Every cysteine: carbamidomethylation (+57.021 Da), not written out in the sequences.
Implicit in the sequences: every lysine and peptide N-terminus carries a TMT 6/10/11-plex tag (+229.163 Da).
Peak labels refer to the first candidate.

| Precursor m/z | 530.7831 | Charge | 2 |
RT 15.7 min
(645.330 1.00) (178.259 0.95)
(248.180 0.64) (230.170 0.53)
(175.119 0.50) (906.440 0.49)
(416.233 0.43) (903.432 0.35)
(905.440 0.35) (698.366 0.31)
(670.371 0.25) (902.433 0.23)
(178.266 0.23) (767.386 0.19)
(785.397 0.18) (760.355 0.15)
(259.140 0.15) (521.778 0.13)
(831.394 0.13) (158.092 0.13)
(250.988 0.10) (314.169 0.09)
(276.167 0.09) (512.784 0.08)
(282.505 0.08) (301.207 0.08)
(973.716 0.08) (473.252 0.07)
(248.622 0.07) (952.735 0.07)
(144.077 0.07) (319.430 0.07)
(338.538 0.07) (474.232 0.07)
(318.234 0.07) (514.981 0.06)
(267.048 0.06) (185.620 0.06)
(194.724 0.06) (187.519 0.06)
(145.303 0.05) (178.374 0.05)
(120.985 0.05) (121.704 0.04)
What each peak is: 175.119 is y(1) +R, 276.167 is y(2) +T, 645.330 is y(7), 760.355 is y(8) +D, 301.207 is b(1) +A, 416.233 is b(2) +D, 473.252 is b(3) +G, 698.366 is b(6) +GPA, 785.397 is b(7) +S, 158.092 is y(1)-NH3, 259.140 is y(2)-NH3, 767.386 is b(7)-H2O, 670.371 is a(6), 521.778 is precursor-H2O++, 230.170 is whole tag
Leading candidate: ADGGPASTR [0.99]
Chemical formula: C40[13C]4H74N13[15N]O16; Precursor error: +0.4 ppm; Bond coverage: 6 of 8; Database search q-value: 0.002; Observed mass: 1059.552 Da

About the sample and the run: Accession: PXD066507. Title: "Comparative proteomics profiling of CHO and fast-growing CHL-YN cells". Material from Cricetulus griseus was analysed. Protease: trypsin. Acquired on Orbitrap Fusion Lumos with HCD.